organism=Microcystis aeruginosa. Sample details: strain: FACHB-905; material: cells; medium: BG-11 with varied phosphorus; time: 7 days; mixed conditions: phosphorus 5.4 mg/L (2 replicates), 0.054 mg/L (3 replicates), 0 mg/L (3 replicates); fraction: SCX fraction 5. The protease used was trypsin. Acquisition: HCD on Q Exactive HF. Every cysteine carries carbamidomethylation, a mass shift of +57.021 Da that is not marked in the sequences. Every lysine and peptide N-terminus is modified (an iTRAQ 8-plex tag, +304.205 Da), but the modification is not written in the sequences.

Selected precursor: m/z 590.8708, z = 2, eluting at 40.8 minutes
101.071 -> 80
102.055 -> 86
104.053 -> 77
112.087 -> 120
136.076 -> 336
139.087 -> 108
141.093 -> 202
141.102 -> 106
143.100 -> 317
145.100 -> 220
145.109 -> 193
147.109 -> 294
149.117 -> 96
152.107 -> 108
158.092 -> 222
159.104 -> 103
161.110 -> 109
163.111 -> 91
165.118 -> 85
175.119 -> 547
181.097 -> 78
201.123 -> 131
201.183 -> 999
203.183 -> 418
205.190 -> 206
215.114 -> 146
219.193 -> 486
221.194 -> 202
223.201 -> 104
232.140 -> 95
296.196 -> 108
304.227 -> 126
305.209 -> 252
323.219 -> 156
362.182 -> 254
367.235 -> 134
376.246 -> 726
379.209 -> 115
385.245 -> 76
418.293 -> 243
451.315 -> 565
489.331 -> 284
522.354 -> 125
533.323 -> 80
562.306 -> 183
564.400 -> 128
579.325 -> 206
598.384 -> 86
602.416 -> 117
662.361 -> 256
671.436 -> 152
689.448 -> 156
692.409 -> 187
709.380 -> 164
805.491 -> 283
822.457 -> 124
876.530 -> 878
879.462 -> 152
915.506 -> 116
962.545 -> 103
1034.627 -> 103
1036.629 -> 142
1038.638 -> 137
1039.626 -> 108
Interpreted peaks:
175.119	y1 +R
232.140	y2 +G
379.209	y3 +F
579.325	y5 +SI
692.409	y6 +L
805.491	y7 +L
376.246	b1 +A
489.331	b2 +L
602.416	b3 +L
689.448	b4 +S
158.092	y1-NH3
215.114	y2-NH3
362.182	y3-NH3
671.436	b4-H2O
112.087	imm. R-NH3
ID: ALLSIFGR (very high)
Elemental formula: C48[13C]7H93N14[15N]O13; Monoisotopic mass: 1179.7282 Da; Precursor mass error: -1.0 ppm; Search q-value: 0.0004; Organism: Microcystis aeruginosa; Precursor neutral mass: 1179.727 Da